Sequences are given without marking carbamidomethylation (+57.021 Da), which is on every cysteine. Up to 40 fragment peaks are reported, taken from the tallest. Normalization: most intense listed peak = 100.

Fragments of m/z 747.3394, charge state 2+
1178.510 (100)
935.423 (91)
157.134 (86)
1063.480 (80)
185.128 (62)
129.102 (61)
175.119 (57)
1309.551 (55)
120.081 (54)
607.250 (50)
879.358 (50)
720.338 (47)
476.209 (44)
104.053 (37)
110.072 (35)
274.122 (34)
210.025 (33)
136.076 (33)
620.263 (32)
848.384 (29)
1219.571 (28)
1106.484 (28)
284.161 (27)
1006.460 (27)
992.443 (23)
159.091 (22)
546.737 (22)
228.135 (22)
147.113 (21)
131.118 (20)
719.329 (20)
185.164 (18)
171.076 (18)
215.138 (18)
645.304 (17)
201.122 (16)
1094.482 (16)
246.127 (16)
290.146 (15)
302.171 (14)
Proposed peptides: {"ALMDGASQLMGEN[Deamidated]R": 0.99}
Precursor mass error: -0.5 ppm
Bond coverage: 11 of 13
Precursor neutral mass: 1492.664 Da
Assigned peaks: y11 at 1178.510, y8 at 935.423, a2 at 157.134, y10 at 1063.480, b2 at 185.128, y1 at 175.119, y12 at 1309.551, y5 at 607.250, y6 at 720.338, y4 at 476.209, immonium M at 104.053, y7 at 848.384, y9 at 1006.460, y2 at 290.146

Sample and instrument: The sample material stems from Homo sapiens. Conditions of this sample: material: lung tissue; clinical group: lung adenocarcinoma tumor; method: nanoLC-MS/MS, Q Exactive Plus, data-dependent, label-free. Peptides were fragmented with HCD.